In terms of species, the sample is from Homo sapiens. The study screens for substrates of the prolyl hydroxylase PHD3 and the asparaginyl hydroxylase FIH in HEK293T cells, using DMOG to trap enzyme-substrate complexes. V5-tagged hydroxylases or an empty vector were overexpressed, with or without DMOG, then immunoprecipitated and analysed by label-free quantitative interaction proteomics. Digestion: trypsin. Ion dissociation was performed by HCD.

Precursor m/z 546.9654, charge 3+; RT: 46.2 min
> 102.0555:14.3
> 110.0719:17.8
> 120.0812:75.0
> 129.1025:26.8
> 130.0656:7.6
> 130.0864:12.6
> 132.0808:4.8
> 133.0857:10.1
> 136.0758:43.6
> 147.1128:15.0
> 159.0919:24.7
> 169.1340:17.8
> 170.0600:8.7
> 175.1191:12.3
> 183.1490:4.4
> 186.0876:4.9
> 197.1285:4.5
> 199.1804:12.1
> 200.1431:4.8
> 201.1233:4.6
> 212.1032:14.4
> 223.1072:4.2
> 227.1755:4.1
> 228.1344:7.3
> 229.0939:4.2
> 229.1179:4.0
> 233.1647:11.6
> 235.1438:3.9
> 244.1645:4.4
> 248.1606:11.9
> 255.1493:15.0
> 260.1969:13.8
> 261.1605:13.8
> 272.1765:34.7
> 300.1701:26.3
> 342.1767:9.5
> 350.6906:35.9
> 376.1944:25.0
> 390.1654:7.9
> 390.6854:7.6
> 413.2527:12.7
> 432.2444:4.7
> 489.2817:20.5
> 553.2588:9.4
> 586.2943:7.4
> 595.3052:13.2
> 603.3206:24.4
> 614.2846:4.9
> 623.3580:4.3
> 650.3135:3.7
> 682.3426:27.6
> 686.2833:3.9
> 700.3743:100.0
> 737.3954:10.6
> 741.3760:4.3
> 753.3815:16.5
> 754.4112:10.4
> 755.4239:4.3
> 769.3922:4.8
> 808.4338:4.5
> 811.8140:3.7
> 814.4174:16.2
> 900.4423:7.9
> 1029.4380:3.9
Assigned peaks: immonium W 159.0919 | y1 175.1191 | int. NA 186.0876 | int. LL-28 199.1804 | int. LS 201.1233 | int. NP 212.1032 | int. LL 227.1755 | int. LN 228.1344 | int. NN 229.0939 | a2 272.1765 | b2 300.1701 | y6-17(2+) 342.1767 | y6(2+) 350.6906 | y3 376.1944 | b3 413.2527 | y4 489.2817 | y5-17 586.2943 | y5 603.3206 | b5-17 623.3580 | y6 700.3743 | b6-17 737.3954 | b7-17 808.4338 | y7 814.4174
Peptide call: WLLLNNANPNLSNR
Estimated probability: 90%
Competing matches: none close
Elemental formula: C72H115N23O21 | Mass error: +6.4 ppm | Share of listed intensity explained: 46% | Bonds covered: 8 of 13 | Protein match: Receptor-interacting serine/threonine-protein kinase 4 (RIPK4, P57078) | Position in protein: 504-517 | Observed mass: 1637.874 Da